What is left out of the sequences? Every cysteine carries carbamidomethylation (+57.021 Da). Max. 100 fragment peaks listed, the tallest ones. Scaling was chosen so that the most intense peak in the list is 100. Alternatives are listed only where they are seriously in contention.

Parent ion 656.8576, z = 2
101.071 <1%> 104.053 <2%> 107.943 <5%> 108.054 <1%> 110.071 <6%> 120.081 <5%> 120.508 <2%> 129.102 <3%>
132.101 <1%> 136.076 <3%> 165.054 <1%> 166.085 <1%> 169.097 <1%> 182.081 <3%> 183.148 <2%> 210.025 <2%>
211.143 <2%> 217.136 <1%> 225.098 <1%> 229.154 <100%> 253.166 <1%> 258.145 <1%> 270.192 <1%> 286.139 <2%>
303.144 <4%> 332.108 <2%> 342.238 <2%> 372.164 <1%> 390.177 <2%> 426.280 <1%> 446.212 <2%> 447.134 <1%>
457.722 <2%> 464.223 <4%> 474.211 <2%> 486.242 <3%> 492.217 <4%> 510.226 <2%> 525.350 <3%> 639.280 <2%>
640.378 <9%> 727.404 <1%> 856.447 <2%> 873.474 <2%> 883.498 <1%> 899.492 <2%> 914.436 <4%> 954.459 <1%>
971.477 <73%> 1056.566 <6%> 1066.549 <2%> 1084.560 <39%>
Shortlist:
1) IRGVVDSEDLPL (confidence 50%)
2) IRGVVDSEDIPL (confidence 50%)
Measured neutral mass: 1311.701 Da
Interpreted peaks, taking the likeliest candidate:
229.154: y2
971.477: b9
1084.560: b10
640.378: b6
1056.566: a10
525.350: b5
486.242: b9++
856.447: b8
332.108: DSE internal
342.238: y3
211.143: y2-H2O
1066.549: b10-H2O
270.192: b2
132.101: y1
727.404: b7
447.134: DSED internal
253.166: b2-NH3
954.459: b9-NH3
426.280: b4

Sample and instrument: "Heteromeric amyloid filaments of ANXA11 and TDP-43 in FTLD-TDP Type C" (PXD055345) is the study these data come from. The analysed material came from Homo sapiens. Sample conditions: material: prefrontal cortex, sarkosyl-insoluble filament extract; clinical group: FTLD-TDP type C; extract: sarkosyl-insoluble, chymotrypsin digest; fraction: 2. The digesting enzyme was chymotrypsin. Spectra were acquired by HCD fragmentation; the instrument was Q Exactive Plus.